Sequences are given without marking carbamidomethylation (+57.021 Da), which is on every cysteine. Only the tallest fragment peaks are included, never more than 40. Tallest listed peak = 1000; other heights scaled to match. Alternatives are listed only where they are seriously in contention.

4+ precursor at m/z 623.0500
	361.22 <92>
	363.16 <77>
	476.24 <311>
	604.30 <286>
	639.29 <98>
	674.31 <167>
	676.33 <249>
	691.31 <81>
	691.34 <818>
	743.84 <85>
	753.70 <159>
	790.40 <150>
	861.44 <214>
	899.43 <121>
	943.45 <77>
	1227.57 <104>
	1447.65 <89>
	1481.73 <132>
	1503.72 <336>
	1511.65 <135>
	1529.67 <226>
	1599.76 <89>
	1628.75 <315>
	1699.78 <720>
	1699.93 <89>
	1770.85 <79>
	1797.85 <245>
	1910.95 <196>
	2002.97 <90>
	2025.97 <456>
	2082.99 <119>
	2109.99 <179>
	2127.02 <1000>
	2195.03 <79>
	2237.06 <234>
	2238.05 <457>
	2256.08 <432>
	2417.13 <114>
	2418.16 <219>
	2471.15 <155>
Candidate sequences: unidentified
Neutral mass: 2488.171 Da

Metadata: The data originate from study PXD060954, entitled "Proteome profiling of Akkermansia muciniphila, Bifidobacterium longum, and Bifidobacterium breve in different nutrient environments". The biological material was derived from Akkermansia muciniphila ATCC BAA-835. Sample details: strain: ATCC BAA-835; treatment: monoculture; medium: BHI base medium; material: cell pellet; time: 24 h. For digestion, trypsin was used. Spectra were acquired on timsTOF Pro.